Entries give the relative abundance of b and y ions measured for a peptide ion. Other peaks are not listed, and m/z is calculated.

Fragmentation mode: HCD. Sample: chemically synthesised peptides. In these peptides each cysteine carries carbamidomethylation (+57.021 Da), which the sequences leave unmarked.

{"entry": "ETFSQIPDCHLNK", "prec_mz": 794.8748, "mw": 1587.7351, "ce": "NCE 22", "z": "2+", "peaks": [[147.113, 1, "y(1)"], [261.156, 5, "y(2)"], [374.240, 3, "y(3)"], [378.166, 2, "b(3)"], [465.198, 2, "b(4)"], [511.299, 1, "y(4)"], [593.257, 12, "b(5)"], [606.296, 6, "y(10)++"], [671.329, 12, "y(5)"], [679.830, 12, "y(11)++"], [706.341, 26, "b(6)"], [730.354, 4, "y(12)++"], [786.356, 62, "y(6)"], [883.409, 100, "y(7)"], [996.493, 20, "y(8)"], [1124.552, 5, "y(9)"], [1211.584, 5, "y(10)"]]}

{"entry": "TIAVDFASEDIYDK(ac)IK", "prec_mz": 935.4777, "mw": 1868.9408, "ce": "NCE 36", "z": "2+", "peaks": [[147.113, 7, "y(1)"], [215.139, 100, "b(2)"], [260.197, 8, "y(2)"], [286.176, 64, "b(3)"], [385.245, 2, "b(4)"], [430.302, 34, "y(3)"], [500.271, 3, "b(5)"], [545.329, 26, "y(4)"], [708.393, 30, "y(5)"], [821.477, 14, "y(6)"], [936.504, 13, "y(7)"], [1065.546, 5, "y(8)"], [1152.578, 19, "y(9)"], [1223.615, 10, "y(10)"], [1370.684, 6, "y(11)"], [1485.711, 5, "y(12)"]]}

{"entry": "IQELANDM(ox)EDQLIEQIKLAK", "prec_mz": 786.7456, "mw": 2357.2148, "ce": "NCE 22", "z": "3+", "peaks": [[242.150, 54, "b(2)"], [371.193, 24, "b(3)"], [484.277, 10, "b(4)"], [555.314, 5, "b(5)"], [829.514, 2, "y(7)"], [845.440, 5, "y(14)++"], [902.461, 22, "y(15)++"], [937.980, 37, "y(16)++"], [994.522, 32, "y(17)++"], [1059.043, 100, "y(18)++"]]}

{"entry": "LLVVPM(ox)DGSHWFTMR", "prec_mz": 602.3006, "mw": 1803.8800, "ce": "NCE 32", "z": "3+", "peaks": [[175.119, 3, "y(1)"], [227.175, 35, "b(2)"], [306.159, 1, "y(2)"], [326.244, 12, "b(3)"], [407.207, 4, "y(3)"], [511.237, 3, "y(8)++"], [554.276, 7, "y(4)"], [568.751, 3, "y(9)++"], [642.268, 8, "y(10)++"], [690.795, 100, "y(11)++"], [740.329, 16, "y(12)++"], [789.863, 1, "y(13)++"], [877.414, 5, "y(6)"], [964.446, 2, "y(7)"], [1021.467, 5, "y(8)"], [1136.494, 8, "y(9)"], [1283.530, 2, "y(10)"], [1380.582, 4, "y(11)"]]}

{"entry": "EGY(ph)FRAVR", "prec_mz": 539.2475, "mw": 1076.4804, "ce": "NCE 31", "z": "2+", "peaks": [[175.119, 85, "y(1)"], [187.071, 3, "b(2)"], [251.166, 8, "y(4)++"], [274.187, 20, "y(2)"], [324.701, 25, "y(5)++"], [345.224, 45, "y(3)"], [430.101, 5, "b(3)"], [446.215, 10, "y(6)++"], [474.726, 100, "y(7)++"], [501.326, 4, "y(4)"], [648.394, 2, "y(5)"], [733.271, 3, "b(5)"], [804.308, 5, "b(6)"], [891.424, 2, "y(6)"], [903.376, 19, "b(7)"], [948.445, 4, "y(7)"]]}

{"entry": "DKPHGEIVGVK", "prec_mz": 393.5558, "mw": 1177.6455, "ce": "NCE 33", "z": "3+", "peaks": [[147.113, 100, "y(1)"], [201.639, 3, "y(4)++"], [239.624, 16, "b(4)++"], [244.129, 6, "b(2)"], [246.181, 18, "y(2)"], [268.135, 7, "b(5)++"], [303.203, 65, "y(3)"], [332.656, 27, "b(6)++"], [389.198, 18, "b(7)++"], [402.271, 52, "y(4)"], [419.743, 88, "y(8)++"], [438.732, 4, "b(8)++"], [467.243, 6, "b(9)++"], [468.269, 31, "y(9)++"], [478.241, 7, "b(4)"], [515.355, 20, "y(5)"], [532.317, 2, "y(10)++"], [535.262, 7, "b(5)"], [644.398, 7, "y(6)"], [664.305, 20, "b(6)"], [701.419, 45, "y(7)"], [777.389, 14, "b(7)"], [838.478, 12, "y(8)"], [876.457, 1, "b(8)"], [933.479, 17, "b(9)"]]}

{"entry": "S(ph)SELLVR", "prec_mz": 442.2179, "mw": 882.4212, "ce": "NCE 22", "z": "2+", "peaks": [[175.119, 14, "y(1)"], [255.038, 4, "b(2)"], [274.187, 23, "y(2)"], [315.203, 2, "y(5)++"], [384.080, 12, "b(3)"], [387.271, 45, "y(3)"], [497.164, 3, "b(4)"], [500.355, 100, "y(4)"], [629.398, 18, "y(5)"], [716.430, 11, "y(6)"]]}

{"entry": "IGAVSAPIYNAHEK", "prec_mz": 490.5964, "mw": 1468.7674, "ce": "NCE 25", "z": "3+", "peaks": [[147.113, 3, "y(1)"], [171.113, 39, "b(2)"], [242.150, 23, "b(3)"], [276.155, 3, "y(2)"], [341.218, 5, "b(4)"], [381.182, 6, "y(6)++"], [413.214, 4, "y(3)"], [484.251, 4, "y(4)"], [486.251, 100, "y(8)++"], [499.287, 12, "b(6)"], [521.769, 23, "y(9)++"], [565.285, 45, "y(10)++"], [596.340, 4, "b(7)"], [598.294, 13, "y(5)"], [614.820, 22, "y(11)++"], [650.338, 27, "y(12)++"], [678.849, 69, "y(13)++"], [709.424, 4, "b(8)"], [761.358, 40, "y(6)"], [874.442, 11, "y(7)"], [971.495, 96, "y(8)"], [1042.532, 9, "y(9)"], [1129.564, 19, "y(10)"]]}

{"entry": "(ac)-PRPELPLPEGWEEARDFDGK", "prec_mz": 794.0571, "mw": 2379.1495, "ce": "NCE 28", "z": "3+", "peaks": [[147.113, 9, "y(1)"], [204.134, 65, "y(2)"], [296.172, 10, "b(2)"], [319.161, 7, "y(3)"], [366.706, 18, "b(6)++"], [466.230, 11, "y(4)"], [522.267, 10, "b(4)"], [533.744, 7, "y(9)++"], [626.783, 9, "y(10)++"], [635.351, 64, "b(5)"], [655.294, 28, "y(11)++"], [657.846, 8, "b(11)++"], [737.358, 7, "y(6)"], [768.342, 72, "y(13)++"], [808.395, 6, "y(7)"], [845.488, 100, "b(7)"], [873.410, 13, "y(15)++"], [937.437, 11, "y(8)"], [957.971, 18, "b(16)++"], [1031.505, 7, "b(17)++"], [1066.480, 20, "y(9)"], [1071.583, 11, "b(9)"], [1089.019, 83, "b(18)++"], [1117.529, 11, "b(19)++"], [1128.605, 15, "b(10)"], [1252.559, 7, "y(10)"], [1309.581, 13, "y(11)"], [1438.623, 6, "y(12)"], [1535.676, 11, "y(13)"]]}

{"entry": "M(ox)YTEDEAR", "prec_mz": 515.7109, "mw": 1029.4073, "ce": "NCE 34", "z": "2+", "peaks": [[175.119, 15, "y(1)"], [246.156, 16, "y(2)"], [311.106, 22, "b(2)"], [375.199, 26, "y(3)"], [412.154, 6, "b(3)"], [490.226, 28, "y(4)"], [619.268, 36, "y(5)"], [720.316, 100, "y(6)"], [883.379, 22, "y(7)"]]}

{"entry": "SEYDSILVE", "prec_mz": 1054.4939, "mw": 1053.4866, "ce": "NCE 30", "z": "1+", "peaks": [[217.082, 89, "b(2)"], [247.129, 15, "y(2)"], [380.145, 49, "b(3)"], [495.172, 100, "b(4)"], [582.204, 65, "b(5)"], [695.288, 60, "b(6)"], [808.372, 19, "b(7)"]]}

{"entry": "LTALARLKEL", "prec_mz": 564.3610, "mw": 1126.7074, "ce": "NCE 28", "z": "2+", "peaks": [[132.102, 10, "y(1)"], [215.139, 38, "b(2)"], [286.176, 13, "b(3)"], [389.239, 5, "y(3)"], [399.260, 3, "b(4)"], [421.777, 6, "y(7)++"], [434.292, 5, "b(8)++"], [457.295, 34, "y(8)++"], [470.297, 2, "b(5)"], [498.814, 58, "b(9)++"], [507.819, 65, "y(9)++"], [626.398, 6, "b(6)"], [658.425, 8, "y(5)"], [729.462, 45, "y(6)"], [739.482, 7, "b(7)"], [842.546, 35, "y(7)"], [867.577, 44, "b(8)"], [913.583, 100, "y(8)"], [1014.631, 32, "y(9)"]]}